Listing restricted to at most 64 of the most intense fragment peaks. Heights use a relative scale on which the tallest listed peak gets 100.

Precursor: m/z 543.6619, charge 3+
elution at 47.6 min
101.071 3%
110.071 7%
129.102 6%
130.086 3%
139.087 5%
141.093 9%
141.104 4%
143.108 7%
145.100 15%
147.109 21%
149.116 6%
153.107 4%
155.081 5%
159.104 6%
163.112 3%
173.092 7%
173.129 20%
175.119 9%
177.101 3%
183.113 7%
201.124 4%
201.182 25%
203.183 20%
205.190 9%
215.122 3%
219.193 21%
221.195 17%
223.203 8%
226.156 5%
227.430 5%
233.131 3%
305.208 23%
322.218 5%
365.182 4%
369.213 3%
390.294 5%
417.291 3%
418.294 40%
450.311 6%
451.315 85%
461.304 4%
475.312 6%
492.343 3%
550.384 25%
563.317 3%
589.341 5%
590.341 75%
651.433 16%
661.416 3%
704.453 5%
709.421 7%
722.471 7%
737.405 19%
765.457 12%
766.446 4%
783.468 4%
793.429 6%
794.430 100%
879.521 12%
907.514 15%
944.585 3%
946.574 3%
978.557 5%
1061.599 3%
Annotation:
* 451.32 = y1
* 550.38 = y2
* 651.43 = y3
* 722.47 = y4
* 418.29 = b1
* 475.31 = b2
* 590.34 = b3
* 737.41 = b4
* 794.43 = b5
* 907.51 = b6
* 978.56 = b7
* 704.45 = y4-H2O
* 1061.60 = b8-H2O
* 390.29 = a1
* 879.52 = a6
* 155.08 = internal-AT-H2O
* 173.09 = internal-AT
* 173.13 = internal-TV-CO
* 183.11 = internal-TV-H2O
* 201.12 = internal-TV
* 305.21 = tag ion
Leading candidate: (itraq8)-IGDFGLATVK(itraq8)
Match probability: 99%
Formula: C61[13C]14H125N17[15N]2O20; Theoretical neutral mass: 1627.9759 Da; Error: -7.4 ppm; Intensity explained: 61%; Backbone bonds with an ion: 9 of 9; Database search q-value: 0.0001; Precursor neutral mass: 1627.964 Da; Residues the ladder does not order: none

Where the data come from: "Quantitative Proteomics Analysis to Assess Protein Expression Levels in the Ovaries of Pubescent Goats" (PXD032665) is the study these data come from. The sample was obtained from Capra hircus. Experimental condition: strain: Anhui white goat; material: ovary; itraq mix: prepubertal and pubertal ovaries. The peptides come from proteins digested with trypsin. Mass spectrometer used: Q Exactive HF.